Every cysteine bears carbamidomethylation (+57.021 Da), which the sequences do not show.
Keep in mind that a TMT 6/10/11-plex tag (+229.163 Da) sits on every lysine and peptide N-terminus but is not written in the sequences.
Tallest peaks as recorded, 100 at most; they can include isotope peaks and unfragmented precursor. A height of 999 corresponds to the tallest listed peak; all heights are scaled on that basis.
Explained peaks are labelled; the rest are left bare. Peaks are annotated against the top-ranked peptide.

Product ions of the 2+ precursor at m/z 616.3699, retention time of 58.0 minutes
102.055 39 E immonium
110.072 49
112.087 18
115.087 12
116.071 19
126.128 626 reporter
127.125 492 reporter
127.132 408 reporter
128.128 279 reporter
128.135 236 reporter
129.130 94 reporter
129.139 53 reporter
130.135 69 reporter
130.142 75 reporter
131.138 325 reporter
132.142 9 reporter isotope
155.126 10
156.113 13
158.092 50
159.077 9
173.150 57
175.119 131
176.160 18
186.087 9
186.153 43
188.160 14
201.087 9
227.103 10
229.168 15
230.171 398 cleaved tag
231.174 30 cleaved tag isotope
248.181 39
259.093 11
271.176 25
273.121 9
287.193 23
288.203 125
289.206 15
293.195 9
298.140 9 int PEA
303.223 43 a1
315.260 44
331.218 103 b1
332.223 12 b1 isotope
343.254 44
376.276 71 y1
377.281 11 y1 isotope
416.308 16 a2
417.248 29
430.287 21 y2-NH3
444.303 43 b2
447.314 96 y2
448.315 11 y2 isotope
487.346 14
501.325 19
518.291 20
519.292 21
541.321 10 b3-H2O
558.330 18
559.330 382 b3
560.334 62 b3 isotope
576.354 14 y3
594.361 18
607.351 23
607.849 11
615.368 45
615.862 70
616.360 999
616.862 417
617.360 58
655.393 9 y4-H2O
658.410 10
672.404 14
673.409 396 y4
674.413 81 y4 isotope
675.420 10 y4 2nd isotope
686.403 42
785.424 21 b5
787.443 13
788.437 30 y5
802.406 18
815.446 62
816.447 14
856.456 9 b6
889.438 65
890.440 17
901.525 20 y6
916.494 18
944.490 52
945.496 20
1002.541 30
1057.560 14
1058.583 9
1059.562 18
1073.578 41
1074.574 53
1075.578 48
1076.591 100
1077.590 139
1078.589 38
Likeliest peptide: TLDPEAK
Probability correct: 99%
Elemental formula: C49[13C]8H96N10[15N]2O17 | Theoretical neutral mass: 1230.7225 Da | Mass error: +2.2 ppm | Cleavages seen: 6 of 6 | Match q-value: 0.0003 | Protein match: Complement C3 (C3, A0A8C0NYP3) | Residues: 996-1002 | Organism: Canis lupus | Measured neutral mass: 1230.725 Da
Likely also present: ISANAEELR, charge 2, m/z 616.35; its peaks: 175.119 is y1, 288.203 is y2, 417.248 is y3, 501.325 is b3, 615.368 is b4, 686.403 is b5, 802.406 is y7, 815.446 is b6, 889.438 is y8, 944.490 is b7

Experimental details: Sample species: Canis lupus familiaris. CSF proteins (35 µg) reduced, alkylated, acetone-precipitated, trypsin-digested, TMT 10-plex labelled with pooled internal standard (131); nano-LC on 50 cm PepMap C18, 120 min gradient, Q Exactive Plus positive DDA Top8. Recorded for this sample: material: cerebrospinal fluid; multiplexed groups: intervertebral disc herniation and healthy control, with pooled internal standard. For digestion, trypsin was used. Measured on Q Exactive Plus.